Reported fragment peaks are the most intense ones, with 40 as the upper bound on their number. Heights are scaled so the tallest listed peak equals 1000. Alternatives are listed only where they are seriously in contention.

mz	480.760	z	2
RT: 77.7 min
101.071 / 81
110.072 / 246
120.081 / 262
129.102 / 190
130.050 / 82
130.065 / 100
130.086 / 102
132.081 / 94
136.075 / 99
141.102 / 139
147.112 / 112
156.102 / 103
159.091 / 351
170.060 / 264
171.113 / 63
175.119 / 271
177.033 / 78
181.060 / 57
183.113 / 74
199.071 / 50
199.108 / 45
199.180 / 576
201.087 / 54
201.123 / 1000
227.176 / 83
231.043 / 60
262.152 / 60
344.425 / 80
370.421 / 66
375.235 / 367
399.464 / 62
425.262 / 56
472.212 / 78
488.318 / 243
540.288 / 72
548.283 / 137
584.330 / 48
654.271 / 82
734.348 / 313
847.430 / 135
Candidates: {"LLGEERPF": "60%"}
What each peak is:
548.283	y4
734.348	y6
847.430	y7
227.176	b2
199.180	a2
472.212	int GEER
120.081	immonium F

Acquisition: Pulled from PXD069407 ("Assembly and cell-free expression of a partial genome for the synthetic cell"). A multicistronic plasmid carrying several genes relevant to a synthetic cell, forming a partial minimal genome, was expressed in the recombinant PURE cell-free system. For digestion, trypsin was used. The measurements were made on Q Exactive.